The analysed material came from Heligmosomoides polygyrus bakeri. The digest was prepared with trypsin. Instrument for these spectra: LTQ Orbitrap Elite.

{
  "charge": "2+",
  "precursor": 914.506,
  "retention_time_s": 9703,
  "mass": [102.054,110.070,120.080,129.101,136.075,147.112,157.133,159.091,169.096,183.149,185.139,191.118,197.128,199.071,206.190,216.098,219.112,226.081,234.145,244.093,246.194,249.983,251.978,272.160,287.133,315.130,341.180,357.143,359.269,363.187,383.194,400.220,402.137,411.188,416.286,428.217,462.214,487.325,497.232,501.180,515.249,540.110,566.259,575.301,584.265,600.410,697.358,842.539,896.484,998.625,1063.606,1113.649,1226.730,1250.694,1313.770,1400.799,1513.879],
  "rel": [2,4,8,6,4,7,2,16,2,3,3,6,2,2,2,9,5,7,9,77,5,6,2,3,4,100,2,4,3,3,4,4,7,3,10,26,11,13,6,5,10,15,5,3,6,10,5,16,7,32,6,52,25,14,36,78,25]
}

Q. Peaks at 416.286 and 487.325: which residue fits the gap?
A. Gap 71.039: alanine (A), residue mass 71.037.

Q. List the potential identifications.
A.
1. NEALSSLDGVELLAGLVK: firm, 99%

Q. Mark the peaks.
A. [(102.05, "immonium E"), (129.10, "y1-H2O"), (147.11, "y1"), (216.10, "a2"), (226.08, "b2-H2O"), (244.09, "b2"), (272.16, "internal ALS"), (287.13, "a3"), (315.13, "b3"), (359.27, "y3"), (400.22, "a4"), (411.19, "b4-NH3"), (416.29, "y4"), (428.22, "b4"), (487.33, "y5"), (497.23, "b5-H2O"), (515.25, "b5"), (584.27, "b6-H2O"), (600.41, "y6"), (697.36, "b7-H2O"), (842.54, "y8"), (998.63, "y10"), (1113.65, "y11"), (1226.73, "y12"), (1313.77, "y13"), (1400.80, "y14"), (1513.88, "y15")]

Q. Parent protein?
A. Geranylgeranyl transferase type-2 subunit alpha (HPBE_LOCUS15897, A0A3P8B3Q1), residues 374 to 391.

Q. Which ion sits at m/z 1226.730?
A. m/z 1226.730 is assigned as y12, that is, the last 12 residues (LDGVELLAGLVK), charge 1+.

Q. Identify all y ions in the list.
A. y1, y3, y4, y5, y6, y8, y10, y11, y12, y13, y14 and y15.